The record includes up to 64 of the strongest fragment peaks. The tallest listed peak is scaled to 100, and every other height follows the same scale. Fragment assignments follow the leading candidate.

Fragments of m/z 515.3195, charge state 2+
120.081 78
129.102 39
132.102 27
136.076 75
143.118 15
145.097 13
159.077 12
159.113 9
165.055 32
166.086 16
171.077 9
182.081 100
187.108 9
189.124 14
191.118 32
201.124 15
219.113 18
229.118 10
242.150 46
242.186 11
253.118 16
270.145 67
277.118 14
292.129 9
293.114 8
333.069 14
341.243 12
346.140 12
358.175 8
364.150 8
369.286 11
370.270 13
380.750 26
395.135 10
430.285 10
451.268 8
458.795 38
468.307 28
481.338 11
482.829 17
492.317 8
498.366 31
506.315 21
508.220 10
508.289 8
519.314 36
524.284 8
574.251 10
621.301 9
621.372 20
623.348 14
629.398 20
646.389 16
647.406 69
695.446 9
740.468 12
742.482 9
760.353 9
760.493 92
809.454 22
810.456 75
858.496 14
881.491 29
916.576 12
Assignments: {"132.102": "y1", "171.077": "b2", "189.124": "y2", "242.150": "a3", "270.145": "b3", "380.750": "y7^2", "430.285": "y8^2", "458.795": "y9^2", "506.315": "precursor-18^2", "519.314": "y5", "629.398": "y6-18", "647.406": "y6", "740.468": "b7", "742.482": "y7-18", "760.493": "y7", "916.576": "y9"}
Top hit: (+42.01)-AGVLKKTTGL, 0.99
PTMs: acetylation on the N-terminus; Theoretical neutral mass: 1028.6230 Da; Precursor mass error: +1.4 ppm; Bonds covered: 8 of 9

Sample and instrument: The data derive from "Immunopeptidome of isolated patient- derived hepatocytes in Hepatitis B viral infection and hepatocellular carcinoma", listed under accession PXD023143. Taxon: Homo sapiens. Was there a digestion step? No, the peptides were measured without protease treatment. MS2 spectra: HCD, acquired on Orbitrap Fusion Lumos.